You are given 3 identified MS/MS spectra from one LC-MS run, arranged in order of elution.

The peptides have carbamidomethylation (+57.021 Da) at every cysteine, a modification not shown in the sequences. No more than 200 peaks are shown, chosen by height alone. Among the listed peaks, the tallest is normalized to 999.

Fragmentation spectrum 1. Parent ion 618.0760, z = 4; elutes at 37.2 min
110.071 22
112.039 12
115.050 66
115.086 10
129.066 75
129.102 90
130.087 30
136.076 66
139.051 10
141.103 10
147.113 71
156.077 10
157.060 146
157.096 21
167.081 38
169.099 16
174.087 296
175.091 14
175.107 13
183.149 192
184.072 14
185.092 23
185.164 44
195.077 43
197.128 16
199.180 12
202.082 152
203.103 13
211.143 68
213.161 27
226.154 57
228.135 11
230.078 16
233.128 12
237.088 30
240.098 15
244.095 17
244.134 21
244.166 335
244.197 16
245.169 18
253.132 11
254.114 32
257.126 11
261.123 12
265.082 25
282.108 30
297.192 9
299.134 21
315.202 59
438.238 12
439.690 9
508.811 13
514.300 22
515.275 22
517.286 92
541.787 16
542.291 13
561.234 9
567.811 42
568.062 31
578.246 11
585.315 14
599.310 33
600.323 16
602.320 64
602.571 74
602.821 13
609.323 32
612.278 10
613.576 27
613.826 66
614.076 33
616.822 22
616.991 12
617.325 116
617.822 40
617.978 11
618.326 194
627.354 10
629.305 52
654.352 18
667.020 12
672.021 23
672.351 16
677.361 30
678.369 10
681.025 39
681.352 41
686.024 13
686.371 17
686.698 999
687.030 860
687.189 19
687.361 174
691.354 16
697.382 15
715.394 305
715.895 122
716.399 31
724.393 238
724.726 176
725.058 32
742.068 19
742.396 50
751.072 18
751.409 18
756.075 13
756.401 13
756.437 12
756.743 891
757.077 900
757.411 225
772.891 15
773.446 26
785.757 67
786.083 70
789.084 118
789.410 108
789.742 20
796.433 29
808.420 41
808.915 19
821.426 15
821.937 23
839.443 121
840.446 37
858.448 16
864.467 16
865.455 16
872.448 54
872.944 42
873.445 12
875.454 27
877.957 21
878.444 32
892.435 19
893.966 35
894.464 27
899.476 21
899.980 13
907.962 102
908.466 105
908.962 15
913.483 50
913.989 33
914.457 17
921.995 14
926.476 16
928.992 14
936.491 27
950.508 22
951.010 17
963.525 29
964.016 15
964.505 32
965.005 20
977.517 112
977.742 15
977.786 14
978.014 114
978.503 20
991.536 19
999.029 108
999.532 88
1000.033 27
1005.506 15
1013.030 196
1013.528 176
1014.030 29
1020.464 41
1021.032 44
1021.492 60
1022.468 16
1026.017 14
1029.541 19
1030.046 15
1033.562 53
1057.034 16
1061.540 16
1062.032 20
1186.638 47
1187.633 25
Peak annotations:
m/z 147.113: y1 +K
m/z 244.166: y2 +P
m/z 315.202: y3 +A
m/z 514.300: y5 +AQ
m/z 677.361: y6 +Y
m/z 875.454: y8 +PT
m/z 438.238: y8(2+)
m/z 1186.638: y11 +PLT
m/z 715.394: y13(2+) +SR
m/z 821.426: y15(2+) +PD
m/z 899.476: y16(2+) +R
m/z 654.352: y17(3+) +Y
m/z 1029.541: y18(2+) +P
m/z 686.698: y18(3+)
m/z 724.393: y19(3+) +L
m/z 756.743: y20(3+) +P
m/z 567.811: y20(4+)
m/z 785.757: y21(3+) +S
m/z 202.082: b2 +NS
m/z 299.134: b3 +P
m/z 978.503: b17(2+)
m/z 129.102: y1-H2O
m/z 130.087: y1-NH3
m/z 226.154: y2-H2O
m/z 297.192: y3-H2O
m/z 585.315: y11-NH3(2+)
m/z 1021.032: y18-NH3(2+)
m/z 184.072: b2-H2O
m/z 282.108: b3-NH3
m/z 1005.506: b18-NH3(2+)
m/z 174.087: a2
m/z 613.576: precursor-H2O(4+)
m/z 613.826: precursor-NH3(4+)
m/z 141.103: int AP-CO
m/z 157.096: int SP-CO
m/z 167.081: int SP-H2O
m/z 169.099: int AP
m/z 183.149: int PL-CO
m/z 185.092: int SP
m/z 211.143: int PL
m/z 233.128: int PY-CO
m/z 261.123: int PY
m/z 629.305: int PYRPD
m/z 136.076: immonium Y
m/z 175.091: a2+i
m/z 245.169: y2+i
m/z 568.062: y20(4+)+i
m/z 614.076: precursor-NH3(4+)+i
m/z 678.369: y6+i
m/z 687.030: y18(3+)+i
m/z 687.361: y18(3+)+2i
m/z 715.895: y13(2+)+i
m/z 716.399: y13(2+)+2i
m/z 724.726: y19(3+)+i
m/z 725.058: y19(3+)+2i
m/z 757.077: y20(3+)+i
m/z 757.411: y20(3+)+2i
m/z 899.980: y16(2+)+i
m/z 1030.046: y18(2+)+i
m/z 1187.633: y11+i
Best candidate: NSPLPYRPDSRPLTPTYAQAPK
Confidence: confident
Runners-up: -
Modifications: none
Precursor error: -2.6 ppm

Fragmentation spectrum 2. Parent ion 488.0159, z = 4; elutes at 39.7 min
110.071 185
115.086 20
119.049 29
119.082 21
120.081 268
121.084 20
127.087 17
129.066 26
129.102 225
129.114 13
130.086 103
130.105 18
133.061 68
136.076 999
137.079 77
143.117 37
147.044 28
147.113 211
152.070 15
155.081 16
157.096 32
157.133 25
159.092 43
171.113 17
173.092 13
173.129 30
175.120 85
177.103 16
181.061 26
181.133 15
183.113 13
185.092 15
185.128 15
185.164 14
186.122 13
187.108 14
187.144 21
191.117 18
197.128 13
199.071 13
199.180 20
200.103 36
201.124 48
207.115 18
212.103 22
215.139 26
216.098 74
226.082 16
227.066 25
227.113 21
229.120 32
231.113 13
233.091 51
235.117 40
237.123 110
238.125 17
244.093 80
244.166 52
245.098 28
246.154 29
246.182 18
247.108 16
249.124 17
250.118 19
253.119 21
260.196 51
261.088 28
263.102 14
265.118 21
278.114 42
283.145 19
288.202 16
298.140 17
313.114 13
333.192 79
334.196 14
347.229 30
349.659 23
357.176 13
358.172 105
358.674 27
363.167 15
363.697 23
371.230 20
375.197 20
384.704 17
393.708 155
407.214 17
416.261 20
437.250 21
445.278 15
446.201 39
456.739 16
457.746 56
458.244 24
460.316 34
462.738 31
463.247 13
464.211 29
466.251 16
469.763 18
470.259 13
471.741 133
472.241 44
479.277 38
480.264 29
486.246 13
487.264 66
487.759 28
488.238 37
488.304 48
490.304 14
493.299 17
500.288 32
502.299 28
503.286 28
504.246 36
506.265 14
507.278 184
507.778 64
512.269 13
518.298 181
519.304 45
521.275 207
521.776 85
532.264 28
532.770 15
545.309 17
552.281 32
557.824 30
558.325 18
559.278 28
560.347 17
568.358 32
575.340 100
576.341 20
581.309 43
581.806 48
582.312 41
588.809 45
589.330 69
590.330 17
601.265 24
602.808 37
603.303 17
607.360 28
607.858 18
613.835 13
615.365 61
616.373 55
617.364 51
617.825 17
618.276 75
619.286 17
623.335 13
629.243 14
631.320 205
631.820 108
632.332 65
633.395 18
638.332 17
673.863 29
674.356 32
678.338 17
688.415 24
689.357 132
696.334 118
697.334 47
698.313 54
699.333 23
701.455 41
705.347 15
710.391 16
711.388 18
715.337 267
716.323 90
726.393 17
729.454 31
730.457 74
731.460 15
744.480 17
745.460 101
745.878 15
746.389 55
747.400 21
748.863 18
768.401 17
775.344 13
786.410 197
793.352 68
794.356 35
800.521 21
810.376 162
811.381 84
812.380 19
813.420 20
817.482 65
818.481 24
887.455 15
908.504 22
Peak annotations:
m/z 147.113: y1 +K
m/z 260.196: y2 +I
m/z 347.229: y3 +S
m/z 460.316: y4 +L
m/z 575.340: y5 +D
m/z 688.415: y6 +L
m/z 908.504: y8 +YG
m/z 384.704: b7(2+)
m/z 471.741: b9(2+) +SS
m/z 521.275: b10(2+) +V
m/z 602.808: b11(2+) +Y
m/z 631.320: b12(2+) +G
m/z 129.102: y1-H2O
m/z 130.086: y1-NH3
m/z 227.113: b2-NH3
m/z 249.124: b5-H2O(2+)
m/z 462.738: b9-H2O(2+)
m/z 512.269: b10-H2O(2+)
m/z 129.114: immonium R
m/z 136.076: immonium Y
m/z 130.105: y1-H2O+i
m/z 137.079: immonium Y+i
m/z 472.241: b9(2+)+i
m/z 521.776: b10(2+)+i
m/z 576.341: y5+i
m/z 631.820: b12(2+)+i
Best candidate: SRPSSRPSSVYGLDLSIK
Confidence: confident
Runners-up: -
Modifications: none
Precursor error: -1.7 ppm
Probable co-eluting peptide: SQFTITPGSEQIR/3 at m/z 488.59, with y1 175.120, b2 216.098, y2 288.202, b3 363.167, y3 416.261, b4 464.211, y5 632.332, y6 689.357, y7 786.410, y8 887.455

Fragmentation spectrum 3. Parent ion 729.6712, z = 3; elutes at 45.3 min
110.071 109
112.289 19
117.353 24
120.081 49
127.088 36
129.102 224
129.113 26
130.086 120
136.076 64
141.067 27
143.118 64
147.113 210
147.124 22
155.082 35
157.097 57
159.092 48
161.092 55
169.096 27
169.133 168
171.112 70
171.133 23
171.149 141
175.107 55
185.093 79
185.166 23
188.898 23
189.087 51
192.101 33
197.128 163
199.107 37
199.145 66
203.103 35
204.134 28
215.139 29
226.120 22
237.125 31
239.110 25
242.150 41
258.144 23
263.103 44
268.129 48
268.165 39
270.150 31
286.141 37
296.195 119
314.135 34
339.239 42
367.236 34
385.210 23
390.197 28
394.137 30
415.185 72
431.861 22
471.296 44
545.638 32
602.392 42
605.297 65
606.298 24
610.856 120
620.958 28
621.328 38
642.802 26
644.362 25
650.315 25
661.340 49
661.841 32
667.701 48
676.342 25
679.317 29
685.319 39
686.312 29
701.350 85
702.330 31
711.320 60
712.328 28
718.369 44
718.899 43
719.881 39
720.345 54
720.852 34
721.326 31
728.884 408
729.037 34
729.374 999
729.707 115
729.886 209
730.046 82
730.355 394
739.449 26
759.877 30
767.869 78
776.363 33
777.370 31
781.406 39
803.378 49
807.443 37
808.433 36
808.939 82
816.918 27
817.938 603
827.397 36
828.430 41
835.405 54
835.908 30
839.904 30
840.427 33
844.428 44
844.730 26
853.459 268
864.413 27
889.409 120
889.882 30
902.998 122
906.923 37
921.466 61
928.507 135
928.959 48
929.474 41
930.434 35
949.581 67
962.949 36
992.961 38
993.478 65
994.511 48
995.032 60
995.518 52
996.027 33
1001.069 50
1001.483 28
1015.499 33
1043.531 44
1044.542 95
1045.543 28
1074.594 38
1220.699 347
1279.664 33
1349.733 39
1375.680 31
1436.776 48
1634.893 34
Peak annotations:
m/z 147.113: y1 +K
m/z 390.197: y3 +QD
m/z 605.297: y5 +SQ
m/z 718.369: y6 +L
m/z 928.507: y8 +PL
m/z 1043.531: y9 +D
m/z 1279.664: y11 +HV
m/z 720.345: y12(2+) +C
m/z 835.405: y14(2+) +TE
m/z 992.961: y16(2+) +EW
m/z 203.103: b2 +TT
m/z 129.102: y1-H2O
m/z 130.086: y1-NH3
m/z 701.350: y6-NH3
m/z 776.363: y13-NH3(2+)
m/z 185.093: b2-H2O
m/z 314.135: b3-H2O
m/z 175.107: a2
m/z 110.071: immonium H
m/z 159.092: immonium W
m/z 606.298: y5+i
m/z 720.852: y12(2+)+i
m/z 835.908: y14(2+)+i
Best candidate: TTEWTECHVDPLLSQQDK
Confidence: confident
Runners-up: -
Modifications: only the fixed ones
Precursor error: -1.5 ppm
Probable co-eluting peptide: TSPVVAPTSEPSSPLHTQLLK/3 at m/z 730.40, with b2 189.087, b3 286.141, b4 385.210, y6 739.449, y8 949.581, y11 1220.699, y12 1349.733, y13 1436.776

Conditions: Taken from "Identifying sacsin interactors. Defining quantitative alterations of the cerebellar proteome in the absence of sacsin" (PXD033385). The study's record names Homo sapiens and Mus musculus. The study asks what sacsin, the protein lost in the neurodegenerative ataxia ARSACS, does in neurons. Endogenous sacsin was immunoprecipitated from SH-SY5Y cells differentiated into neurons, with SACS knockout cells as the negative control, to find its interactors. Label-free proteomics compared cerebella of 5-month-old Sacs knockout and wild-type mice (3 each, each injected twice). The sample: strain: C57BL/6; material: cerebellum; genotype: wild type; extract: whole tissue lysate (8 M urea); method: Orbitrap Exploris 480. The digesting enzyme was trypsin. Fragmentation by HCD.